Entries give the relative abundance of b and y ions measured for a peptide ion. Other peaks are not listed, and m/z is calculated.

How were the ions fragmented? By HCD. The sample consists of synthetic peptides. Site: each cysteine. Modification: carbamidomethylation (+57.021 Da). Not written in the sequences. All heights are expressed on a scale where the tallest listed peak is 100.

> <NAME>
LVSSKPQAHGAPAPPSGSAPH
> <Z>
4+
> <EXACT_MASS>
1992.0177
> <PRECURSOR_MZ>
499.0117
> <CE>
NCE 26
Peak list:
156.077,11 (y1);
213.160,5 (b2);
253.130,13 (y2);
324.167,1 (y3);
326.656,5 (y7(2+));
375.182,18 (y8(2+));
411.199,2 (y4);
415.563,1 (b13(3+));
468.220,6 (y5);
503.277,3 (b10(2+));
538.796,19 (b11(2+));
555.252,10 (y6);
587.322,4 (b12(2+));
594.296,1 (y19(3+));
622.841,100 (b13(2+));
627.305,2 (y14(2+));
652.305,22 (y7);
671.367,1 (b14(2+))
$$$$

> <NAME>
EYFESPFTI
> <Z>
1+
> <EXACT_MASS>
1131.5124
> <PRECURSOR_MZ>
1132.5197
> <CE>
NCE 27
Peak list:
233.150,16 (y2);
293.113,16 (b2);
380.218,5 (y3);
440.182,12 (b3);
477.271,100 (y4);
564.303,37 (y5);
569.224,10 (b4);
656.256,12 (b5);
753.309,7 (b6);
840.414,3 (y7);
900.377,7 (b7);
1001.425,10 (b8)
$$$$

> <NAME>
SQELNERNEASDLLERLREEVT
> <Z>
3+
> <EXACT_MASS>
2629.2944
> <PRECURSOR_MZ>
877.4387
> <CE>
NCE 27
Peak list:
216.098,16 (b2);
345.140,11 (b3);
451.756,26 (y7(2+));
629.362,100 (y10(2+));
687.300,5 (b12(2+));
765.910,16 (y13(2+));
1100.497,5 (b9);
1373.593,21 (b12)
$$$$

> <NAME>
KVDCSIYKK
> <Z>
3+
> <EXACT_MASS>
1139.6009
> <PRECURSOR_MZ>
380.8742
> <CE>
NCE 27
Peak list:
147.113,30 (y1);
219.639,7 (y3(2+));
252.118,4 (b4(2+));
275.208,32 (y2);
276.181,6 (y4(2+));
319.697,8 (y5(2+));
343.198,23 (b3);
399.713,32 (y6(2+));
438.271,100 (y3);
457.226,49 (y7(2+));
503.228,14 (b4);
506.760,44 (y8(2+));
551.355,24 (y4);
590.260,27 (b5);
638.387,48 (y5);
798.418,10 (y6);
866.408,4 (b7);
913.445,25 (y7)
$$$$

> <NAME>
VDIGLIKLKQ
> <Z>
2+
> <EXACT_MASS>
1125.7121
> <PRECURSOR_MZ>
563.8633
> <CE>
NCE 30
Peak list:
147.076,55 (y1);
215.103,46 (b2);
275.171,20 (y2);
315.221,1 (y5(2+));
328.187,11 (b3);
371.763,6 (y6(2+));
385.208,18 (b4);
388.255,14 (y3);
400.274,24 (y7(2+));
456.816,100 (y8(2+));
490.829,2 (b9(2+));
498.292,20 (b5);
514.329,37 (y9(2+));
516.350,33 (y4);
611.376,8 (b6);
629.434,44 (y5);
739.471,4 (b7);
742.519,19 (y6);
799.540,94 (y7);
852.555,18 (b8);
912.624,27 (y8);
980.650,18 (b9);
1027.651,14 (y9)
$$$$

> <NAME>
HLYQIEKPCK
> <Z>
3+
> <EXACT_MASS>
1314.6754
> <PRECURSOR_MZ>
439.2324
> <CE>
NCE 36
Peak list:
147.113,9 (y1);
202.602,1 (y3(2+));
251.150,72 (b2);
271.640,3 (b4(2+));
307.143,39 (y2);
404.196,100 (y3);
414.214,40 (b3);
532.291,15 (y4);
542.272,39 (b4);
655.356,5 (b5);
661.334,12 (y5);
774.418,6 (y6);
784.399,3 (b6);
902.476,1 (y7)
$$$$

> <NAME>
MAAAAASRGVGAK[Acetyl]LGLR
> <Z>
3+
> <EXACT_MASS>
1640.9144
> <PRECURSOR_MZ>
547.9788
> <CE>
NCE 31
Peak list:
175.119,2 (y1);
203.085,14 (b2);
274.122,10 (b3);
345.159,2 (b4);
345.224,1 (y3);
458.309,1 (y4);
578.352,5 (y11(2+));
613.870,18 (y12(2+));
649.389,43 (y13(2+));
684.907,45 (y14(2+));
720.426,100 (y15(2+));
755.944,50 (y16(2+));
912.562,2 (y9)
$$$$